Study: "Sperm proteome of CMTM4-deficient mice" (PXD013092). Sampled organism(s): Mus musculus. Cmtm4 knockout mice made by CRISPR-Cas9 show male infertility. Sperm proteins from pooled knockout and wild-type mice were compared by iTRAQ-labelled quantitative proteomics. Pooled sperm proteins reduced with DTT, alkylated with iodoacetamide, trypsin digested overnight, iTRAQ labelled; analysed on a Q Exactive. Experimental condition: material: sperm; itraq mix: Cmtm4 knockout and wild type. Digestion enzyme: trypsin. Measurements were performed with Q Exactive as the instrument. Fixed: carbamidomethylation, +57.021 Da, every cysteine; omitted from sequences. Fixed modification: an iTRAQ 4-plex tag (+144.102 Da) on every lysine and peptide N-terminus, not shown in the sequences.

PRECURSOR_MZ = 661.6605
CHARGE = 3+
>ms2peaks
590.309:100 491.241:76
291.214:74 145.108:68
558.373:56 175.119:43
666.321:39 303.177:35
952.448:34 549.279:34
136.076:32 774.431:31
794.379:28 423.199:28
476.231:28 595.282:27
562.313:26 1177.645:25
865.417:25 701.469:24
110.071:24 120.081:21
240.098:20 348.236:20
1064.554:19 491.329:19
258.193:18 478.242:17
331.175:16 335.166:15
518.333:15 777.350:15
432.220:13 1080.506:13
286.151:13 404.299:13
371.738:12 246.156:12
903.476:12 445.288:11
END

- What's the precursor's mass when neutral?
  1981.960 Da, from (m/z − 1.00728) × 3.

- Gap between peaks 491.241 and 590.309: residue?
  Gap of 99.068 observed, consistent with residue mass 99.068 for valine (V).

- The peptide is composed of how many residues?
  Peptide length = 16 residues.

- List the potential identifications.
  TMNVAIEQSAQAYEQR - near certain

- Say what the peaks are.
  590.309 b4, 491.241 b3, 145.108 intact tag, 175.119 y1, 666.321 y5, 303.177 y2, 952.448 y8, 136.076 imm Y, 774.431 b6, 794.379 y6, 595.282 y4, 562.313 a4, 865.417 y7, 777.350 y6-NH3, 432.220 y3, 1080.506 y9, 286.151 y2-NH3, 246.156 b1, 903.476 b7

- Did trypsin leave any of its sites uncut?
  Zero missed sites.